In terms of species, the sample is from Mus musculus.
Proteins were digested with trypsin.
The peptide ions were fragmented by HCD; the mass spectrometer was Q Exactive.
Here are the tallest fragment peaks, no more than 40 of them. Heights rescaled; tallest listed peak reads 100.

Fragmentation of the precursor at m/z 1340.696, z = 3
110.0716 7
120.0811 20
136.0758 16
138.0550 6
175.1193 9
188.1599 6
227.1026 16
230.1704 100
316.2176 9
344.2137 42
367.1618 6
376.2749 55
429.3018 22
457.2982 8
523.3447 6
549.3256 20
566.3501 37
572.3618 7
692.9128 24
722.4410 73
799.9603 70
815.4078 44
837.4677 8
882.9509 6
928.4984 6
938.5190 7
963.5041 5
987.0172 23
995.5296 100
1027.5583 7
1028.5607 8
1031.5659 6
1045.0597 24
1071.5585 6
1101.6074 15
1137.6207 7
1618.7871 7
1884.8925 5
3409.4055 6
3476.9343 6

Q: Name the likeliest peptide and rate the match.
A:
#1 [+229.1629]-NINEDIVK[+229.1629]VDFEDVIAEPEGTYSFDGVW[+3.9949]K[+229.1629], good

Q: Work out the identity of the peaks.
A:
* 120.0811 = imm F
* 136.0758 = imm Y
* 227.1026 = internal EP
* 230.1704 = intact tag
* 316.2176 = a1
* 344.2137 = b1
* 376.2749 = y1
* 429.3018 = a2
* 457.2982 = b2
* 549.3256 = y2-NH3
* 566.3501 = y2
* 572.3618 = internal K[+229.1629]VD
* 692.9128 = b8^2
* 722.4410 = y4
* 799.9603 = b10^2
* 815.4078 = b5
* 837.4677 = y5
* 928.4984 = b6
* 987.0172 = b13-NH3^2
* 995.5296 = b13^2
* 1027.5583 = b7
* 1028.5607 = b7 iso1
* 1045.0597 = b14^2
* 1071.5585 = y7
* 1101.6074 = b15^2
* 1618.7871 = y12

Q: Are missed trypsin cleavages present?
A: 1, namely after K8.

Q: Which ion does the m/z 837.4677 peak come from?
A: Identity of m/z 837.4677: y5 - the last 5 residues (DGVWK), charge 1+.

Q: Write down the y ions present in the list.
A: y1, y2, y4, y5, y7 and y12.

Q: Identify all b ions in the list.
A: b1, b2, b5, b6, b7, b8, b10, b13, b14 and b15.